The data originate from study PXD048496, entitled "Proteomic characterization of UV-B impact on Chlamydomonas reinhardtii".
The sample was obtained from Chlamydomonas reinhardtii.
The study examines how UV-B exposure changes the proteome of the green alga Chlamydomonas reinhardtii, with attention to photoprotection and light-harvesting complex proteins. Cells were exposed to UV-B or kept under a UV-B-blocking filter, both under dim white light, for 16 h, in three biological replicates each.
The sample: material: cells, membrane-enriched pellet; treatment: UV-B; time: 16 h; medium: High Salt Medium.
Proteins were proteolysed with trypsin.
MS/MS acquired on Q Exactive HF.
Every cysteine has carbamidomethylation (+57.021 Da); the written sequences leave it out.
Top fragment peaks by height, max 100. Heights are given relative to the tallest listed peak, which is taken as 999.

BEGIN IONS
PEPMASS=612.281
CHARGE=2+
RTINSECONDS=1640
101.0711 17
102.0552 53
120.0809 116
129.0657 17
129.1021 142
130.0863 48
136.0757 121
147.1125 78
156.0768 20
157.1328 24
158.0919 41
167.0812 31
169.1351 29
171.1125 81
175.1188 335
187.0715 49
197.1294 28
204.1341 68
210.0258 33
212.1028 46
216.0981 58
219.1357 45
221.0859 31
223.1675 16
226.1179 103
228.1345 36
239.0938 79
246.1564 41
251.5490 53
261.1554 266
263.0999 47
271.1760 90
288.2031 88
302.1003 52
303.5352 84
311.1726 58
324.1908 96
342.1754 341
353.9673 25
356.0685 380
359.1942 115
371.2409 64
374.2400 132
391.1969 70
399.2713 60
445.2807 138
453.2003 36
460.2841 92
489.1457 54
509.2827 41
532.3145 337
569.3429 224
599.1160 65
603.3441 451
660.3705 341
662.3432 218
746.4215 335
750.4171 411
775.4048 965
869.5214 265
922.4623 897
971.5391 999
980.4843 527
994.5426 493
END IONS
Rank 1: GGEDDFASALGGK 99%
Modifications: none; Chemical formula: C51H78N14O21; Bond coverage: 9 of 12; Protein: RNA cytidine acetyltransferase (CHLRE_03g192850v5, A0A2K3DYI2); Position in protein: 1010-1022; Precursor neutral mass: 1222.547 Da; Residues whose order the peaks leave open: G1-E3
Fragment matches:
| m/z | ion |
|---|---|
| 102.0552 | Imm-E |
| 120.0809 | Imm-F |
| 129.1021 | y1-H2O |
| 130.0863 | y1-NH3 |
| 147.1125 | y1 |
| 204.1341 | y2 |
| 216.0981 | a3 |
| 228.1345 | internal-LGG |
| 261.1554 | y3 |
| 302.1003 | internal-GED |
| 374.2400 | y4 |
| 445.2807 | y5 |
| 532.3145 | y6 |
| 603.3441 | y7 |
| 750.4171 | y8 |
| 980.4843 | y10 |